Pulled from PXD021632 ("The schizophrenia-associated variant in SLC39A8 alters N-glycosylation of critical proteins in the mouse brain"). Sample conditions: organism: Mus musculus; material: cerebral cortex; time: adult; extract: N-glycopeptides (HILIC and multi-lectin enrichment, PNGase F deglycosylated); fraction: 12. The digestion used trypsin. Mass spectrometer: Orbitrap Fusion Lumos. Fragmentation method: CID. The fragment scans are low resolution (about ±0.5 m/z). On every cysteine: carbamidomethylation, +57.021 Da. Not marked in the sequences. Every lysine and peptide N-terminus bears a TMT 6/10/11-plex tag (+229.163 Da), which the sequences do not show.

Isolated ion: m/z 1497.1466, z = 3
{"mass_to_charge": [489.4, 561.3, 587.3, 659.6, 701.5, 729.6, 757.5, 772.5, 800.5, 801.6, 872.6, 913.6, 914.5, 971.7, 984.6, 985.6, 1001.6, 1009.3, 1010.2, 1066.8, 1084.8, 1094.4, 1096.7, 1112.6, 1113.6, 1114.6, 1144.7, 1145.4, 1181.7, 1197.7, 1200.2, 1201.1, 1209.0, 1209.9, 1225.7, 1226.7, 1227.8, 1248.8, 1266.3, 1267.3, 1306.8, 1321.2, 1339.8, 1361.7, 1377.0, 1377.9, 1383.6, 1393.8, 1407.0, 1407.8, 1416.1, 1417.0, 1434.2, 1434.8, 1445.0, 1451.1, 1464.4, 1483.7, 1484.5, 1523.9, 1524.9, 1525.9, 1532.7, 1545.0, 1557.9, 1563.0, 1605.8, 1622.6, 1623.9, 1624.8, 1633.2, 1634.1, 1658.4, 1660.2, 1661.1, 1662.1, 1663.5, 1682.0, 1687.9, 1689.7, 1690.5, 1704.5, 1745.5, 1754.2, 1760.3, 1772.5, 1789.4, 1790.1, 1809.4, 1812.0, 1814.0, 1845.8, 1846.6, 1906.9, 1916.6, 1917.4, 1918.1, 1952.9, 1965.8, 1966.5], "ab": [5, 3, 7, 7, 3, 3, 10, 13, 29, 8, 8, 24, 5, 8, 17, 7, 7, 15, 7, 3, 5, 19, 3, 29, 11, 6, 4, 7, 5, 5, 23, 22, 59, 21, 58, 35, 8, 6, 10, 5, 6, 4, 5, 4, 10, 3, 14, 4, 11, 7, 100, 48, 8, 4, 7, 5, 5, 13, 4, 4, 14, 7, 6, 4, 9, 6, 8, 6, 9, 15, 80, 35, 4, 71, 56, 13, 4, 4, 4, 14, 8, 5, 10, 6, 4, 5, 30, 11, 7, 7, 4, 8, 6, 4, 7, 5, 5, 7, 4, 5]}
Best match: NNEGGVIAQLPSDVTSFN[+0.9840]QTGLKPGEEYIVNVVALK, probability 65%; else NNEGGVIAQLPSDVTSFNQ[+0.9840]TGLKPGEEYIVNVVALK, probability 30%
These differ only in where the modification sits.
Measured neutral mass: 4488.418 Da
Peak identities (first sequence):
1416.1  b23^2+
1633.2  y26^2+
1660.2  y13
1209.0  y18^2+
1225.7  b10
1661.1  y13 isotope
1226.7  b10 isotope
1789.4  y29^2+
800.5  b6
1112.6  b9
913.6  b7
1094.4  y16^2+
984.6  b8
1009.3  y14^2+
1689.7  y27^2+
1524.9  b13
1383.6  y21^2+
772.5  a6
1483.7  y23^2+
1407.0  b23-H2O^2+
1113.6  b9 isotope
1266.3  y19^2+
1377.0  y10
1623.9  b14
1434.2  y22^2+
801.6  b6 isotope
872.6  y6
1845.8  y30^2+
1605.8  b14-H2O
971.7  y7
985.6  b8 isotope
587.3  b3
1525.9  b13 isotope
1809.4  b30^2+
1812.0  b16
659.6  y4
1563.0  y12
1084.8  y8
914.5  b7 isotope
1339.8  y20^2+
489.4  y2
1464.4  b24^2+
1965.8  b33^2+
1545.0  y12-H2O
701.5  b5
1066.8  y8-H2O
1377.9  y10 isotope